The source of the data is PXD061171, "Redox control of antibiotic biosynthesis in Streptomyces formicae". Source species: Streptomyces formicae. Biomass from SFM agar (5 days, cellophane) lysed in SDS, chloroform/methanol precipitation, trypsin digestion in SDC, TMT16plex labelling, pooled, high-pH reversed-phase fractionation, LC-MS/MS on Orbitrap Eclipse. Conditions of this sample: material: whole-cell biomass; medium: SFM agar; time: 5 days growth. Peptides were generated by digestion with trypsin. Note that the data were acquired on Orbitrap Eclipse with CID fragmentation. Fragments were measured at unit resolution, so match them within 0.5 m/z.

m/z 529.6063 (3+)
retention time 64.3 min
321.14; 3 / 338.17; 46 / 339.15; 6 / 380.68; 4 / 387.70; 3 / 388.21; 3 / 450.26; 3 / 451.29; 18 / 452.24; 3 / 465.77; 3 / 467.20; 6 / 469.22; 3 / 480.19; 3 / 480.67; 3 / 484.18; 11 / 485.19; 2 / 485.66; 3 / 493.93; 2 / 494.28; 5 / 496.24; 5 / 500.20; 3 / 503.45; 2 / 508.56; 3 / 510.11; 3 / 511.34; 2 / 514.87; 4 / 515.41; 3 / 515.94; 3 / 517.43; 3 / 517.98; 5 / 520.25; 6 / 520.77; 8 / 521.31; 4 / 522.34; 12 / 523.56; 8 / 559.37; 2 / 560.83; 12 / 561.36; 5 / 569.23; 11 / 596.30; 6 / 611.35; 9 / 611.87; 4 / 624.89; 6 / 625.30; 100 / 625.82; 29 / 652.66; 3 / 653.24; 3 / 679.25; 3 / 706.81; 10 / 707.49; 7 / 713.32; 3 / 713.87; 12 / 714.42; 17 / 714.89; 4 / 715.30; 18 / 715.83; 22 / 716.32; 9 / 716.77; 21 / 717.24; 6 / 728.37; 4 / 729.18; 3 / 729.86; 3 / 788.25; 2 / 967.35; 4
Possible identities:
* [TMTpro]-TRGWWEEYR, almost certain
Theoretical neutral mass: 1585.7962 Da; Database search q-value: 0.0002; Residues whose order the peaks leave open: T1-W5
Marked peaks:
338.17  y2
467.20  y3
560.83  b6++
596.30  y4
625.30  b7++
706.81  b8++